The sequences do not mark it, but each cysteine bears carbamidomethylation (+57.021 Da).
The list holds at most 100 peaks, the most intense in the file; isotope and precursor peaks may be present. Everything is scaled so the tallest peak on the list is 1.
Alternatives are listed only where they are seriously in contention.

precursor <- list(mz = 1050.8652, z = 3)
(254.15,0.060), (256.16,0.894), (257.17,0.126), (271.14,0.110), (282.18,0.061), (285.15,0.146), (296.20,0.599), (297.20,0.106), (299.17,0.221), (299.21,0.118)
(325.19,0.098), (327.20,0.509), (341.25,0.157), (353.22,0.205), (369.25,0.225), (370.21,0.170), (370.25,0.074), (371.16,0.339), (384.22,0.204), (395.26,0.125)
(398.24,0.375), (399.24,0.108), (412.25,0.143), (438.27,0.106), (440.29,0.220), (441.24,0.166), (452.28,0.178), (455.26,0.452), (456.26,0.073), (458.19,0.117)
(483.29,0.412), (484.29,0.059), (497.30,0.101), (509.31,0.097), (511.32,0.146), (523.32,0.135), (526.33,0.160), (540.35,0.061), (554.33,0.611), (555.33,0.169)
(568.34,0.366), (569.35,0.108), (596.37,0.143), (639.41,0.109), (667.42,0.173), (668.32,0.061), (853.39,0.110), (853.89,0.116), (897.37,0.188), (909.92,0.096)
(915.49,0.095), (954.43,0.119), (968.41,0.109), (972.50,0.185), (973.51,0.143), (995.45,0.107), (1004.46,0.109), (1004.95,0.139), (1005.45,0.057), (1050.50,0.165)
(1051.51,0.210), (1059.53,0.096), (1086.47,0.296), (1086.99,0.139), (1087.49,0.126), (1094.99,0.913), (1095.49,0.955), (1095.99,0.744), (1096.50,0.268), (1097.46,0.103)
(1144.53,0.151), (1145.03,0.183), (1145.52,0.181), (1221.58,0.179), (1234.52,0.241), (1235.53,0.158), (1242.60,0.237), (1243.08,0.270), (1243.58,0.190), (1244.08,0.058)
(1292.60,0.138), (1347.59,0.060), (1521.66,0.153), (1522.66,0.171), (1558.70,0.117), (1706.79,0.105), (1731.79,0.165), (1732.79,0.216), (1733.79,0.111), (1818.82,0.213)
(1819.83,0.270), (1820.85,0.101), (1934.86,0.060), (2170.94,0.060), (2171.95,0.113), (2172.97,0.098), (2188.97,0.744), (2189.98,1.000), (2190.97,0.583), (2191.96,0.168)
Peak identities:
897.37	y7
968.41	y8
1097.46	y9
1234.52	y10
1347.59	y11
1521.66	y13
1731.79	y15
1818.82	y16
909.92	y16²⁺
2188.97	y20
1094.99	y20²⁺
1144.53	y21²⁺
1242.60	y23²⁺
256.16	b3
369.25	b4
440.29	b5
511.32	b6
568.34	b7
667.42	b8
2170.94	y20-H2O
2171.95	y20-NH3
1086.47	y20-NH3²⁺
341.25	a4
540.35	a7
639.41	a8
254.15	int. GVP
296.20	int. VPV
299.17	int. AAGV
325.19	int. AGVP
327.20	int. AIAA
353.22	int. GVPV
371.16	int. PGTD
395.26	int. VPVV
458.19	int. PGTDS
257.17	b3+i
297.20	int. VPV+i
569.35	b7+i
1095.49	y20²⁺+i
1095.99	y20²⁺+2i
1096.50	y20²⁺+3i
1145.03	y21²⁺+i
1235.53	y10+i
1522.66	y13+i
1732.79	y15+i
1733.79	y15+2i
1819.83	y16+i
2189.98	y20+i
2190.97	y20+2i
2191.96	y20+3i
Hits:
1) AIAIAAGVPVVPGTDSPISSLHEAHEFSNTY (99%)
Modifications: none; Molecular formula: C141H216N36O46; Calculated monoisotopic mass: 3149.5669 Da; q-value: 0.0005; Protein: Pyruvate carboxylase (Pcx, Q3T9S7); Organism: Mus musculus; Neutral mass: 3149.574 Da; Order not shown by the fragments: A1-A3, P9-V10, P12-D15, P17-I18, H25-Y31

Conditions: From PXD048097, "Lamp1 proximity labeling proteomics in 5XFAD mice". Sample species: Mus musculus. Conditions of this sample: treatment: proximity labeling with Lamp1 bait. The digestion used trypsin. Instrument: Q Exactive; fragmentation: HCD.